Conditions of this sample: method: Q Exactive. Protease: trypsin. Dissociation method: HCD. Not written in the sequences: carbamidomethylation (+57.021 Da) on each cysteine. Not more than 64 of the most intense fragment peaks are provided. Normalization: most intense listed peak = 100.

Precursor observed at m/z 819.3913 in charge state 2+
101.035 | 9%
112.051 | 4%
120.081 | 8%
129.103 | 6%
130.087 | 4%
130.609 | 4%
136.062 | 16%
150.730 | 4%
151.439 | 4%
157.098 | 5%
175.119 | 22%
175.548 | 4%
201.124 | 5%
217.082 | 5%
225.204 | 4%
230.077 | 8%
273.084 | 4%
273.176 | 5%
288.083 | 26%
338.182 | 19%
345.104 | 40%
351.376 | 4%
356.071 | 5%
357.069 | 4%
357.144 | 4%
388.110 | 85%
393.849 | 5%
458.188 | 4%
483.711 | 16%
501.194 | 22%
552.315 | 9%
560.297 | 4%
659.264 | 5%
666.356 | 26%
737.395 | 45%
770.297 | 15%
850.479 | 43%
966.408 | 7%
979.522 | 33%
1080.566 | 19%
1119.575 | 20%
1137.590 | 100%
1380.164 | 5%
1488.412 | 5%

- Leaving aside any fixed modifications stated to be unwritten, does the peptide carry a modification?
  Yes, this peptide carries carbamylation on the N-terminus.

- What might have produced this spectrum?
  (carb)-GGDDLGTEIANTLYR
Probability correct: 0.99

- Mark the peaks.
  - 175.12: y1 +R
- 338.18: y2 +Y
- 552.32: y4 +TL
- 666.36: y5 +N
- 737.40: y6 +A
- 850.48: y7 +I
- 979.52: y8 +E
- 1080.57: y9 +T
- 1137.59: y10 +G
- 101.04: b1 +(carb)-G
- 273.08: b3 +GD
- 388.11: b4 +D
- 501.19: b5 +L
- 659.26: b7 +GT
- 1119.58: y10-H2O
- 560.30: y10-H2O++
- 770.30: b8-H2O
- 288.08: internal GDD

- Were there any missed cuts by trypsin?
  No.

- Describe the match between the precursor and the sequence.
  From the calculated m/z, 819.3919, an error of -0.8 ppm follows.

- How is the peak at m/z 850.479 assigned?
  The peak at m/z 850.479 is y7: the last 7 residues (IANTLYR), charge 1+.